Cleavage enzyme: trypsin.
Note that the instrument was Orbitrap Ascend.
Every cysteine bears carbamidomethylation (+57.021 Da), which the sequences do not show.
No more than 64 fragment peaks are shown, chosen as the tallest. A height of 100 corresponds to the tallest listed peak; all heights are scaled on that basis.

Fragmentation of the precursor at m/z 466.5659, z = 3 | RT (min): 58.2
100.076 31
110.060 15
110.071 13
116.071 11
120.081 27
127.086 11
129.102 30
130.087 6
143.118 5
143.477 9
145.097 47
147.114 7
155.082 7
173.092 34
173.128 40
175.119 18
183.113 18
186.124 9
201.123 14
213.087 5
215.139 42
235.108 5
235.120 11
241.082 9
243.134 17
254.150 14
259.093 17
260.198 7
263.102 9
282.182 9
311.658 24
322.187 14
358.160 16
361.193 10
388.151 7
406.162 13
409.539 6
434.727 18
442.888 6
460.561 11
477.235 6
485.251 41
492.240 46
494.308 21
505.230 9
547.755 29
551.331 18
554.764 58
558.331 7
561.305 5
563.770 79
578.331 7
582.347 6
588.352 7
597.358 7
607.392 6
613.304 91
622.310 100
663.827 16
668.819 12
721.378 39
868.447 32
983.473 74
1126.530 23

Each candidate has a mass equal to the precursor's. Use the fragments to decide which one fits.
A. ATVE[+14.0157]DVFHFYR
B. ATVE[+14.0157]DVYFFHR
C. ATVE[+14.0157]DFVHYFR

Candidate C: ATVE[+14.0157]DFVHYFR. Series b and y, matched ions: 13 for A, 10 for B and 16 for C.

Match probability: 0.90
Peak annotations: imm H 110.071, imm F 120.081, a2 145.097, b2-H2O 155.082, b2 173.092, int. TV-CO 173.128, y1 175.119, int. TV-H2O 183.113, int. TV 201.123, int. VE[+14.0157]-CO 215.139, int. DF-CO 235.108, int. E[+14.0157]D-H2O 241.082, int. VE[+14.0157] 243.134, b3-H2O 254.150, int. E[+14.0157]D 259.093, int. DF 263.102, y4 2+ 311.658, y2 322.187, int. VE[+14.0157]D 358.160, y5 2+ 361.193, int. E[+14.0157]DF-H2O 388.151, int. E[+14.0157]DF 406.162, y6 2+ 434.727, y10 3+ 442.888, precursor-H2O 3+ 460.561, y3 485.251, y7 2+ 492.240, int. VE[+14.0157]DF 505.230, y8-H2O 2+ 554.764, y8 2+ 563.770, y9 2+ 613.304, y4 622.310, y10 2+ 663.827, y5 721.378, y6 868.447, y7 983.473, y8 1126.530